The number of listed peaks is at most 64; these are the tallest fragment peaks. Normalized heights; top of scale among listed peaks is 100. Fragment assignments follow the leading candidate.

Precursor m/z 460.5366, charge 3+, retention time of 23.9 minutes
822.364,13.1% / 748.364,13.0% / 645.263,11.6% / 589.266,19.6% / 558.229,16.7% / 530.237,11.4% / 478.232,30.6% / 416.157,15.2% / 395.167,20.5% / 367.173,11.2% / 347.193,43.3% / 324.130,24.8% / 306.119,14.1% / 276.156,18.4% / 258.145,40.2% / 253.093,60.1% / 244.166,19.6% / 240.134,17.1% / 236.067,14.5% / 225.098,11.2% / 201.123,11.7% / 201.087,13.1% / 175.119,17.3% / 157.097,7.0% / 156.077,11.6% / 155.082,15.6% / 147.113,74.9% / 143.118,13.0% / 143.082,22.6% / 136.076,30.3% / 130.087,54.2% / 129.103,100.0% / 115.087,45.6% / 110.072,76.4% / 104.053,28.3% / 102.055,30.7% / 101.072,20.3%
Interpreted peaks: y1 = 147.113, y2 = 276.156, y3 = 347.193, y4 = 478.232, y7 = 822.364, b2 = 143.082, b4 = 395.167, b5 = 558.229, b6 = 645.263, y1-H2O = 129.103, y1-NH3 = 130.087, y2-H2O = 258.145, y5-NH3 = 589.266, a2 = 115.087, a4 = 367.173, a5 = 530.237, int(AE) = 201.087, int(DH-CO) = 225.098, int(DH) = 253.093, int(ADH) = 324.130, int(DHY) = 416.157, immonium Q = 101.072, immonium E = 102.055, immonium M = 104.053, immonium H = 110.072, immonium Y = 136.076
Ranked matches:
1. AADHYSEQMAEK, probability 0.99
Theoretical neutral mass: 1378.5823 Da; Share of listed intensity explained: 85%; Bond coverage: 8 of 11; Precursor neutral mass: 1378.588 Da

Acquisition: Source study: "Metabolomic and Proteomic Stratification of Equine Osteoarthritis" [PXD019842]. The analysed material came from Equus caballus. The sample: material: synovial fluid; extract: ProteoMiner depleted. The proteins were cleaved with trypsin. Recorded on Q Exactive.